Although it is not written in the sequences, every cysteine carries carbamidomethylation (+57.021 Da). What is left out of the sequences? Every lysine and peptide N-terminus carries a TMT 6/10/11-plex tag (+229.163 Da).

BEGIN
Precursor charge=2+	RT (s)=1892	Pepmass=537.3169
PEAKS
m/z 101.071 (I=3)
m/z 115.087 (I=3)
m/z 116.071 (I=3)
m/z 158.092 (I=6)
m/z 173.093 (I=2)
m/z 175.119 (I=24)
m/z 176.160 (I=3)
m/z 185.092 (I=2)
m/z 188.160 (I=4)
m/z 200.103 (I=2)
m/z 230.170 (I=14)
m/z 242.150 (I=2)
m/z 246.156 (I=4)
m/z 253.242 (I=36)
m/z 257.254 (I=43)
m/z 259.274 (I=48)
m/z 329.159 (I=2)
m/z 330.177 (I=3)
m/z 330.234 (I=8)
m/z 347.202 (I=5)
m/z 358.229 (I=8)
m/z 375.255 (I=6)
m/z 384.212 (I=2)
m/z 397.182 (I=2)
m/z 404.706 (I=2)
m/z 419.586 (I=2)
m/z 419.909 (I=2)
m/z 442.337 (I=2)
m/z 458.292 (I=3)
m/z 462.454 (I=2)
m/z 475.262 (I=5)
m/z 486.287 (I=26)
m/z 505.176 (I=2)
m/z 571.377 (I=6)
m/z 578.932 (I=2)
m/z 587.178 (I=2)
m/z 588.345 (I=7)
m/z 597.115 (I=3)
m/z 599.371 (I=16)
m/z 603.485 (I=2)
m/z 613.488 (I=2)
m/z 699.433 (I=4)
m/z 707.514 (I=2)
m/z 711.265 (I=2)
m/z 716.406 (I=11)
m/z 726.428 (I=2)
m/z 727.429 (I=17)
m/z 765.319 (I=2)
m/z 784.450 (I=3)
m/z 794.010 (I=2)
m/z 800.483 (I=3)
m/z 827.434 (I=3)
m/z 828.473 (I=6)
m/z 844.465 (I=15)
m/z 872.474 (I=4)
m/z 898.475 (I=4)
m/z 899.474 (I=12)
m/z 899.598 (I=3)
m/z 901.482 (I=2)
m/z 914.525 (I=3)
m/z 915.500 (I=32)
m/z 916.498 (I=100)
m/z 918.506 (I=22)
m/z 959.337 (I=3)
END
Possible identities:
1. QQLQTAR (high, 99%)
Mods: only the fixed ones | Calculated mass: 1072.6192 Da | Precursor mass error: +0.0 ppm | Bond coverage: 6 of 6 | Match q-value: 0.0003 | From protein: Pre-mRNA-processing factor 19 (MGAL_10B061151, A0A8B6DEU6) | Observed mass: 1072.619 Da
Fragment ions: 175.119 (y(1)); 246.156 (y(2)); 347.202 (y(3)); 475.262 (y(4)); 588.345 (y(5)); 716.406 (y(6)); 358.229 (b(1)); 486.287 (b(2)); 599.371 (b(3)); 727.429 (b(4)); 828.473 (b(5)); 158.092 (y(1)-NH3); 330.177 (y(3)-NH3); 330.234 (a(1)); 458.292 (a(2)); 571.377 (a(3)); 699.433 (a(4)); 800.483 (a(5)); 101.071 (imm(Q)); 230.170 (tag ion)

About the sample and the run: Sampled organism(s): Mytilus galloprovincialis. Experimental condition: run type: fraction series; material: gills; mixed conditions: control, solvent control (acetone) and TDCPP 10 µg/L at 7 and 28 days; extract: high pH reversed-phase peptide fraction; fraction: fraction 4. Digestion protease: trypsin. Mass spectrometer used: LTQ Orbitrap Elite.